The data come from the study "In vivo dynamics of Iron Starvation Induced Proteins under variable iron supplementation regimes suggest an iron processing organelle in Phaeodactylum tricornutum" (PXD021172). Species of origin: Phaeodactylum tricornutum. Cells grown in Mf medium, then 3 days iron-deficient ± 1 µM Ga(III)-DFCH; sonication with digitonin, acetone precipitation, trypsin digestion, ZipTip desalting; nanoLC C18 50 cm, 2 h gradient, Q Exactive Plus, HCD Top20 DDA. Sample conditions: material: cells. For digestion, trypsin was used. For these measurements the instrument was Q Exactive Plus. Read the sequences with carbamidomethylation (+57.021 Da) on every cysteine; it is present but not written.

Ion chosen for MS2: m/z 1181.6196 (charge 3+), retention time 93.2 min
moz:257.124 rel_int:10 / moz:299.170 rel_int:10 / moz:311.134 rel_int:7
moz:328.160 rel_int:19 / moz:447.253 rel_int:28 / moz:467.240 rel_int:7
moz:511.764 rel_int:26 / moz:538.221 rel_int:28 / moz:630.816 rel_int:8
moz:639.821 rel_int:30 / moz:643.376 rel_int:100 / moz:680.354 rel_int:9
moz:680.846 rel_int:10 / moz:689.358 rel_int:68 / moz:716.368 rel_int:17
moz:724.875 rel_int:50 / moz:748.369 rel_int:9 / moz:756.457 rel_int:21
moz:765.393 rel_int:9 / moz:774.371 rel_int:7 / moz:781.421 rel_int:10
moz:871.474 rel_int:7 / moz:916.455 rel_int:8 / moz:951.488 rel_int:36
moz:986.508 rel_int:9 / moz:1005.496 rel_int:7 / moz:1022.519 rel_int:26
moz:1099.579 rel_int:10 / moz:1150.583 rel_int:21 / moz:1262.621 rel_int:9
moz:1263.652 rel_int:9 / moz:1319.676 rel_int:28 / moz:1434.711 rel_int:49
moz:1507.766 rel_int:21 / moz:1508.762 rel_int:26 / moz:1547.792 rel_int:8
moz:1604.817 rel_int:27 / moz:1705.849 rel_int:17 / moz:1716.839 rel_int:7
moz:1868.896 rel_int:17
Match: QPQNSPLSVAQQVALIYTGIN[+0.9840]GYLDDLPVSNVK, probability 98%
Modifications: deamidation on N21; Molecular formula: C158H252N40O52; Mass error: +1.8 ppm; Explained intensity: 60%; Backbone bonds with an ion: 16 of 32; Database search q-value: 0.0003; From protein: ATP synthase subunit alpha, chloroplastic (atpA, A0T0F1); Species: Phaeodactylum tricornutum; Order taken from the database: Q1-L7, S8-V9, Q12-I16, G22-Y23, P28-V29, S30-K33
Ions assigned:
moz:257.124 rel_int:10 annotation:internal QQ / moz:299.170 rel_int:10 annotation:internal VAQ / moz:311.134 rel_int:7 annotation:unassigned
moz:328.160 rel_int:19 annotation:internal AQQ / moz:447.253 rel_int:28 annotation:y4 / moz:467.240 rel_int:7 annotation:unassigned
moz:511.764 rel_int:26 annotation:unassigned / moz:538.221 rel_int:28 annotation:b5-NH3 / moz:630.816 rel_int:8 annotation:unassigned
moz:639.821 rel_int:30 annotation:unassigned / moz:643.376 rel_int:100 annotation:y6 / moz:680.354 rel_int:9 annotation:unassigned
moz:680.846 rel_int:10 annotation:unassigned / moz:689.358 rel_int:68 annotation:unassigned / moz:716.368 rel_int:17 annotation:unassigned
moz:724.875 rel_int:50 annotation:unassigned / moz:748.369 rel_int:9 annotation:b7-NH3 / moz:756.457 rel_int:21 annotation:y7
moz:765.393 rel_int:9 annotation:b7 / moz:774.371 rel_int:7 annotation:unassigned / moz:781.421 rel_int:10 annotation:unassigned
moz:871.474 rel_int:7 annotation:y8 / moz:916.455 rel_int:8 annotation:unassigned / moz:951.488 rel_int:36 annotation:b9
moz:986.508 rel_int:9 annotation:y9 / moz:1005.496 rel_int:7 annotation:b10-NH3 / moz:1022.519 rel_int:26 annotation:b10
moz:1099.579 rel_int:10 annotation:y10 / moz:1150.583 rel_int:21 annotation:b11 / moz:1262.621 rel_int:9 annotation:unassigned
moz:1263.652 rel_int:9 annotation:unassigned / moz:1319.676 rel_int:28 annotation:y12 / moz:1434.711 rel_int:49 annotation:y13
moz:1507.766 rel_int:21 annotation:unassigned / moz:1508.762 rel_int:26 annotation:unassigned / moz:1547.792 rel_int:8 annotation:y14
moz:1604.817 rel_int:27 annotation:y15 / moz:1705.849 rel_int:17 annotation:y16 / moz:1716.839 rel_int:7 annotation:unassigned
moz:1868.896 rel_int:17 annotation:y17